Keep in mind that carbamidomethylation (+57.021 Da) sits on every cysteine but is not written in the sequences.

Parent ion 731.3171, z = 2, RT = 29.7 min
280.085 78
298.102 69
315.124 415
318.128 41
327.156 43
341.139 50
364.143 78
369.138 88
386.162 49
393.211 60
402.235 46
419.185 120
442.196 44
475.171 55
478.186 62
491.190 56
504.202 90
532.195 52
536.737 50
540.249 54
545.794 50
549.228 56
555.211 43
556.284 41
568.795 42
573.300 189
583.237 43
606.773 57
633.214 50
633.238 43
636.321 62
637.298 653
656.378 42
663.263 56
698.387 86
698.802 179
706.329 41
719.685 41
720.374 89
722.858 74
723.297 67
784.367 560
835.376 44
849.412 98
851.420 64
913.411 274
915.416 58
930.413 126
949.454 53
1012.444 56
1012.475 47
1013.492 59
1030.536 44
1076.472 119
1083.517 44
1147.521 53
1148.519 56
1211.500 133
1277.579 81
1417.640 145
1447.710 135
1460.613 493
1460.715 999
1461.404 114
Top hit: ANEAYEFPM[+15.9949]M[+15.9949]VK
Confidence: 0.99
Could also be: none close
Chemical formula: C64H96N14O21S2 | Error: -8.2 ppm | Explained intensity: 41% | Measured neutral mass: 1460.620 Da | Residues whose order the peaks leave open: A1-E3, M10-K12
What each peak is: b3-NH3 298.102 | b3 315.124 | b4-NH3 369.138 | b4 386.162 | y3 393.211 | internal-NEAY 478.186 | b5-NH3 532.195 | y4 540.249 | b5 549.228 | y5-CH4SO 573.300 | y5 637.298 | y6-CH4SO 720.374 | y6 784.367 | y7-CH4SO 849.412 | y7 913.411 | y8-CH4SO 1012.475 | y8 1076.472 | y9-CH4SO 1083.517 | y9 1147.521 | y9 isotope 1148.519

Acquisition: Protease for the digest: trypsin.